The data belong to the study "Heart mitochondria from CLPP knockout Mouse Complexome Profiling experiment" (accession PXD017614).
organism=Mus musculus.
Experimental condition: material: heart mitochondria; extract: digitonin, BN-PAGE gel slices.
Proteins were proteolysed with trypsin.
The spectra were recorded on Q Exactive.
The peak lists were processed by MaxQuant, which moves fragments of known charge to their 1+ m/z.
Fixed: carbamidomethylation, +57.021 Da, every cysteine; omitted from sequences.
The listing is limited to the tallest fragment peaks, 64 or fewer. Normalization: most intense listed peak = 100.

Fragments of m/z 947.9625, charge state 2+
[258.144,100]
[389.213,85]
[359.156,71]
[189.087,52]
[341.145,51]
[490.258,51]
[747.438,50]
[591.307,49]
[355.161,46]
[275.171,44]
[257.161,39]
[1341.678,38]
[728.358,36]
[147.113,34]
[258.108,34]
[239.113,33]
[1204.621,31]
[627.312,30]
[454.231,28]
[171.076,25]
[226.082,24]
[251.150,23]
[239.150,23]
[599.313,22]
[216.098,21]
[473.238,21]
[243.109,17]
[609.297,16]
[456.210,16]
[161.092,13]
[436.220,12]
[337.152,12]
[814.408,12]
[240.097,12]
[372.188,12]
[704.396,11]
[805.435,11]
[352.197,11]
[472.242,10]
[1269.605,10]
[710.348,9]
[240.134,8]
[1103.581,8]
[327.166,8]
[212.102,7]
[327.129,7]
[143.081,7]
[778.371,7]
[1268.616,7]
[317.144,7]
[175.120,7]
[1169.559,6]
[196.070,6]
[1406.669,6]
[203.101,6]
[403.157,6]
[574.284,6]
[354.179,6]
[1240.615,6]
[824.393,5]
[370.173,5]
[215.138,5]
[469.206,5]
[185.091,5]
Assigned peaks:
| m/z | ion |
|---|---|
| 147.113 | y1+ +K |
| 275.171 | y2+ +Q |
| 389.213 | y3+ +N |
| 591.307 | y5+ +TT |
| 704.396 | y6+ +L |
| 805.435 | y7+ +T |
| 1268.616 | y11+ |
| 189.087 | b2+ +ST |
| 490.258 | b5+ +STL |
| 627.312 | b6+ +H |
| 728.358 | b7+ +T |
| 257.161 | y2-H2O+ |
| 258.144 | y2-NH3+ |
| 372.188 | y3-NH3+ |
| 473.238 | y4-NH3+ |
| 574.284 | y5-NH3+ |
| 1204.621 | y11-CH4SO+ |
| 1341.678 | y12-CH4SO+ |
| 171.076 | b2-H2O+ |
| 258.108 | b3-H2O+ |
| 359.156 | b4-H2O+ |
| 472.242 | b5-H2O+ |
| 609.297 | b6-H2O+ |
| 710.348 | b7-H2O+ |
| 824.393 | b8-H2O+ |
| 1240.615 | b12-CH4SO+ |
| 161.092 | a2+ |
| 599.313 | a6+ |
| 185.091 | int. TT-H2O |
| 203.101 | int. TT |
| 215.138 | int. TL |
| 216.098 | int. TN |
| 239.113 | int. HT |
| 243.109 | int. NQ |
| 251.150 | int. LH |
| 317.144 | int. TTN |
| 352.197 | int. TLH |
Hits:
#1 STSTLHTNM[Oxidation]TTLTTNQK (very high)
Calculated monoisotopic mass: 1893.9102 Da
Measured neutral mass: 1893.910 Da
Stretches of unproven order: S1-T2, S3-L5, N8-T10